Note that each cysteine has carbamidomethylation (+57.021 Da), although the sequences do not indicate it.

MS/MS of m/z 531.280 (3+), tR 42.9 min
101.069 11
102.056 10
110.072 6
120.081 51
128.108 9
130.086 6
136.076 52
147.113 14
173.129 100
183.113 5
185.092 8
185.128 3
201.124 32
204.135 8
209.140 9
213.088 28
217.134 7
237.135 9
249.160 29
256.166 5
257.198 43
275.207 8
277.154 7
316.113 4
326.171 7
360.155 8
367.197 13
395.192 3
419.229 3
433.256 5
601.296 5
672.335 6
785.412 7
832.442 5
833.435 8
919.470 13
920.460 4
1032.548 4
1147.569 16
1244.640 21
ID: TVFPDLSEDEALKK (99%)
PTMs: none; Molecular formula: C71H114N16O25; Monoisotopic mass: 1590.8141 Da; Matched intensity: 65%; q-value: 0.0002; Source protein: Aminopeptidase (TPE_0456, S5ZK53)
Assigned peaks: 147.11 is y1 +K, 275.21 is y2 +K, 832.44 is y7, 919.47 is y8 +S, 1032.55 is y9 +L, 1147.57 is y10 +D, 1244.64 is y11 +P, 201.12 is b2 +TV, 130.09 is y1-NH3, 257.20 is y2-H2O, 183.11 is b2-H2O, 173.13 is a2, 185.09 is internal PD-CO, 185.13 is internal AL, 213.09 is internal PD, 316.11 is internal DEA, 326.17 is internal PDL, 360.16 is internal FPD, 102.06 is immonium E, 120.08 is immonium F
Probable second peptide in the scan: IYLAAYYGK (2+), giving 204.14 is y2, 277.15 is b2, 367.20 is y3, 601.30 is y5, 672.34 is y6, 785.41 is y7

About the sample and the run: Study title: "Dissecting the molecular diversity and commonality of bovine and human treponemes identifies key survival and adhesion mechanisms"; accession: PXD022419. Sample details: organism: Treponema pedis; material: cell pellet. The protease here was trypsin. Analysis was carried out on Q Exactive.